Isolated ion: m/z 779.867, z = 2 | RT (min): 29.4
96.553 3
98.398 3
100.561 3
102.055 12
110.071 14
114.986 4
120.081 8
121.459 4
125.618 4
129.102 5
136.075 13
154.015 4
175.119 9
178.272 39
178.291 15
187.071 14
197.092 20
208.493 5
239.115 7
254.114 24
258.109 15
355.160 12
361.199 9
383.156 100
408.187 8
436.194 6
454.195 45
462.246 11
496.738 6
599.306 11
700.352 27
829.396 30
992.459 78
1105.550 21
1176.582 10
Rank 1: VN[Ammonia-loss]GEAIYETHTWR (75%)
Neutral mass: 1557.719 Da
Interpreted peaks:
| m/z | ion |
|---|---|
| 102.055 | imm. E |
| 110.071 | imm. H |
| 136.075 | imm. Y |
| 175.119 | y1 |
| 187.071 | int GE |
| 197.092 | b2 |
| 239.115 | int TH |
| 254.114 | b3 |
| 258.109 | int GEA |
| 355.160 | a4 |
| 361.199 | y2 |
| 383.156 | b4 |
| 454.195 | b5 |
| 462.246 | y3 |
| 496.738 | y7++ |
| 599.306 | y4 |
| 700.352 | y5 |
| 829.396 | y6 |
| 992.459 | y7 |
| 1105.550 | y8 |
| 1176.582 | y9 |

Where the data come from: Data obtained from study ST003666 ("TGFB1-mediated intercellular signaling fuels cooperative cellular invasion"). Source species: Homo sapiens. Experimental condition: material: conditioned medium; strain: follower subpopulation. The digest was prepared with trypsin. The mass spectrometer used was Thermo Orbitrap Fusion Lumos Tribrid, with HCD as the fragmentation method.